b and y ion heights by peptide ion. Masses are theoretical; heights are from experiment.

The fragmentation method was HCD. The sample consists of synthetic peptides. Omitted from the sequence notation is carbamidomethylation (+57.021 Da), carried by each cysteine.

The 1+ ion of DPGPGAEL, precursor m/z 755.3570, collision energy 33
213.0870 80 (b(2)); 261.1445 40 (y(2)); 270.1085 170 (b(3)); 332.1816 40 (y(3)); 367.1612 80 (b(4)); 424.1827 150 (b(5)); 486.2558 1000 (y(5)); 495.2198 560 (b(6)); 543.2773 380 (y(6)); 624.2624 410 (b(7))
640.3301 270 (y(7))

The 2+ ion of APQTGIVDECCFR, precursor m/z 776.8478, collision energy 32
169.0972 170 (b(2)); 175.1190 200 (y(1)); 297.1557 110 (b(3)); 322.1874 80 (y(2)); 398.2034 100 (b(4)); 455.2249 80 (b(5)); 482.2180 50 (y(3)); 568.3090 40 (b(6)); 642.2487 230 (y(4)); 741.3292 300 (y(12)^2)
771.2913 740 (y(5)); 886.3182 540 (y(6)); 985.3866 770 (y(7)); 1098.4707 210 (y(8)); 1155.4922 880 (y(9)); 1256.5398 1000 (y(10)); 1384.5984 300 (y(11))

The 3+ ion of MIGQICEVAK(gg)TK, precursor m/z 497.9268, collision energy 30
147.1128 60 (y(1)); 245.1318 210 (b(2)); 248.1605 180 (y(2)); 281.1714 40 (y(4)^2); 302.1533 30 (b(3)); 330.7056 40 (y(5)^2); 430.2119 360 (b(4)); 475.2422 90 (y(7)^2); 490.2984 360 (y(3)); 531.7842 70 (y(8)^2)
543.2960 200 (b(5)); 561.3355 1000 (y(4)); 595.8135 20 (y(9)^2); 624.3243 60 (y(10)^2); 660.4039 400 (y(5)); 680.8663 40 (y(11)^2); 703.3266 60 (b(6)); 789.4465 350 (y(6)); 832.3692 110 (b(7)); 931.4376 30 (b(8))
949.4771 240 (y(7)); 1062.5612 80 (y(8))

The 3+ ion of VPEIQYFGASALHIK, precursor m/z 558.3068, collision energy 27
147.1128 70 (y(1)); 197.1284 80 (b(2)); 255.6736 10 (y(4)^2); 260.1969 80 (y(2)); 291.1921 50 (y(5)^2); 326.1711 50 (b(3)); 334.7081 240 (y(6)^2); 370.2267 140 (y(7)^2); 397.2558 130 (y(3)); 398.7374 220 (y(8)^2)
472.2716 150 (y(9)^2); 510.3398 200 (y(4)); 553.8033 50 (y(10)^2); 567.3137 400 (b(5)); 581.3770 250 (y(5)); 617.8326 50 (y(11)^2); 668.4090 640 (y(6)); 674.3746 80 (y(12)^2); 707.3617 50 (b(13)^2); 730.3770 740 (b(6))
738.8959 120 (y(13)^2); 739.4461 250 (y(7)); 763.9037 20 (b(14)^2); 787.4223 470 (y(14)^2); 796.4676 1000 (y(8)); 877.4454 60 (b(7)); 934.4669 240 (b(8)); 943.5359 180 (y(9)); 1005.5040 60 (b(9)); 1106.5994 70 (y(10))
1234.6578 20 (y(11))

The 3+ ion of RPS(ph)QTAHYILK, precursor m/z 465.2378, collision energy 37
147.1128 620 (y(1)); 187.1441 10 (y(3)^2); 254.1611 1000 (b(2)); 260.1969 270 (y(2)); 337.2052 110 (y(5)^2); 373.2809 70 (y(3)); 423.2476 50 (y(7)^2); 429.6845 550 (b(7)^2); 511.2162 100 (b(8)^2); 536.3442 150 (y(4))
549.2181 20 (b(4)); 650.2657 30 (b(5)); 673.4032 140 (y(5)); 721.3029 170 (b(6)); 744.4403 40 (y(6)); 858.3618 120 (b(7))

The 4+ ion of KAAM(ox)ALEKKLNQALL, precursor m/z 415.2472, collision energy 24
132.1019 1000 (y(1)); 200.1394 10 (b(2)); 209.6096 50 (b(4)^2); 245.1281 50 (b(5)^2); 245.1860 40 (y(2)); 271.1765 20 (b(3)); 301.6702 140 (b(6)^2); 366.1915 50 (b(7)^2); 405.5690 50 (b(11)^3); 418.2119 70 (b(4))
448.2552 80 (b(12)^3); 463.2708 110 (y(12)^3); 471.9343 480 (b(13)^3); 489.2490 500 (b(5)); 494.2864 40 (b(9)^2); 509.6290 260 (b(14)^3); 510.6288 10 (y(14)^3); 550.8284 50 (b(10)^2); 602.3331 110 (b(6)); 607.8499 60 (b(11)^2)
671.8792 50 (b(12)^2); 707.3978 350 (b(13)^2); 731.3756 50 (b(7)); 859.4706 10 (b(8))

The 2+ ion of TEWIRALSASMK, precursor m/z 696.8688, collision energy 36
147.1128 1000 (y(1)); 231.0975 110 (b(2)); 278.1533 190 (y(2)); 365.1853 120 (y(3)); 417.1768 40 (b(3)); 436.2224 90 (y(4)); 523.2545 30 (y(5)); 581.8237 290 (y(10)^2); 636.3385 200 (y(6)); 646.3450 50 (y(11)^2)
686.3621 40 (b(5)); 757.3992 40 (b(6)); 863.4767 30 (y(8)); 870.4832 70 (b(7)); 957.5153 100 (b(8)); 976.5608 70 (y(9)); 1028.5524 120 (b(9)); 1115.5844 230 (b(10)); 1162.6401 40 (y(10)); 1246.6249 110 (b(11))

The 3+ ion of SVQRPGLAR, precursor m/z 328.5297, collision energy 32
175.1190 508 (y(1)); 187.1077 92 (b(2)); 246.1561 77 (y(2)); 257.1608 185 (y(5)^2); 335.2114 108 (y(6)^2); 359.2401 46 (y(3)); 369.7165 15 (b(7)^2); 399.2407 908 (y(7)^2); 416.2616 231 (y(4)); 448.7749 169 (y(8)^2)
513.3143 1000 (y(5))

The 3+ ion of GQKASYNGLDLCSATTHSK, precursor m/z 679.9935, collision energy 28
147.1128 40 (y(1)); 186.0873 220 (b(2)); 234.1448 140 (y(2)); 314.1823 60 (b(3)); 366.1878 90 (y(7)^2); 371.2037 130 (y(3)); 385.2194 140 (b(4)); 403.6932 80 (b(8)^2); 446.2031 220 (y(8)^2); 472.2514 260 (y(4))
502.7451 220 (y(9)^2); 517.7487 350 (b(10)^2); 560.2586 210 (y(10)^2); 573.2991 290 (y(5)); 574.2908 110 (b(11)^2); 616.8006 30 (y(11)^2); 635.3148 90 (b(6)); 644.3362 320 (y(6)); 645.3113 110 (y(12)^2); 654.3061 30 (b(12)^2)
702.3328 80 (y(13)^2); 731.3682 920 (y(7)); 749.3577 100 (b(7)); 783.8645 110 (y(14)^2); 806.3792 300 (b(8)); 827.3805 220 (y(15)^2); 834.3883 30 (b(16)^2); 862.8990 440 (y(16)^2); 891.3989 1000 (y(8)); 902.9178 30 (b(17)^2)
919.4632 140 (b(9)); 926.9465 340 (y(17)^2); 1004.4830 330 (y(9)); 1034.4901 550 (b(10)); 1119.5099 530 (y(10)); 1147.5742 110 (b(11)); 1289.6155 60 (y(12))

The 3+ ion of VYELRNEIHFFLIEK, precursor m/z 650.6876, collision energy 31
147.1128 500 (y(1)); 263.1390 190 (b(2)); 276.1554 280 (y(2)); 389.2395 180 (y(3)); 392.1816 60 (b(3)); 452.7298 80 (b(7)^2); 467.2633 450 (y(7)^2); 502.3235 120 (y(4)); 523.8053 200 (y(8)^2); 577.8013 800 (b(9)^2)
645.3481 60 (y(10)^2); 649.3920 300 (y(5)); 661.3668 30 (b(5)); 723.3986 50 (y(11)^2); 724.8697 1000 (b(11)^2); 775.4097 60 (b(6)); 779.9407 170 (y(12)^2); 781.4117 800 (b(12)^2); 796.4603 520 (y(6)); 837.9537 190 (b(13)^2)
844.4620 650 (y(13)^2); 902.4750 190 (b(14)^2); 904.4523 710 (b(7)); 925.9936 580 (y(14)^2); 933.5193 320 (y(7)); 1017.5364 690 (b(8)); 1154.5953 120 (b(9))

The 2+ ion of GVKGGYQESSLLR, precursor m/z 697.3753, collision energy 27
157.0972 30 (b(2)); 175.1190 80 (y(1)); 285.1921 30 (b(3)); 288.2030 30 (y(2)); 342.2136 60 (b(4)); 399.2350 40 (b(5)); 401.2871 10 (y(3)); 488.3191 20 (y(4)); 562.2984 50 (b(6)); 575.3511 70 (y(5))
619.3304 1000 (y(11)^2); 668.8646 40 (y(12)^2); 690.3569 30 (b(7)); 704.3937 80 (y(6)); 819.3995 20 (b(8)); 832.4523 110 (y(7)); 995.5156 70 (y(8)); 1052.5371 130 (y(9)); 1106.5476 10 (b(11)); 1109.5586 680 (y(10))
1219.6317 40 (b(12)); 1237.6536 70 (y(11))

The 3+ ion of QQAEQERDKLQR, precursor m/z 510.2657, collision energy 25
175.1190 18 (y(1)); 257.1244 109 (b(2)); 272.6819 55 (y(4)^2); 408.2459 91 (y(6)^2); 416.2616 36 (y(3)); 472.7672 73 (y(7)^2); 536.7965 200 (y(8)^2); 544.3566 36 (y(4)); 601.3178 236 (y(9)^2); 636.8364 1000 (y(10)^2)
700.8657 127 (y(11)^2)

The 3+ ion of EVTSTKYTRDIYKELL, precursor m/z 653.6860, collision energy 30
132.1019 362 (y(1)); 229.1183 479 (b(2)); 245.1860 468 (y(2)); 330.1660 74 (b(3)); 374.2286 53 (y(3)); 502.3235 106 (y(4)); 533.7800 64 (b(9)^2); 575.8270 64 (y(9)^2); 591.2935 64 (b(10)^2); 657.3586 128 (y(10)^2)
665.3868 64 (y(5)); 721.4061 213 (y(11)^2); 729.3672 181 (b(12)^2); 771.9299 213 (y(12)^2); 793.4147 202 (b(13)^2); 809.4039 85 (b(7)); 815.4460 415 (y(13)^2); 857.9360 266 (b(14)^2); 865.9698 1000 (y(14)^2); 914.4780 106 (b(15)^2)
915.5040 468 (y(15)^2); 1066.5527 32 (b(9)); 1313.7100 32 (y(10))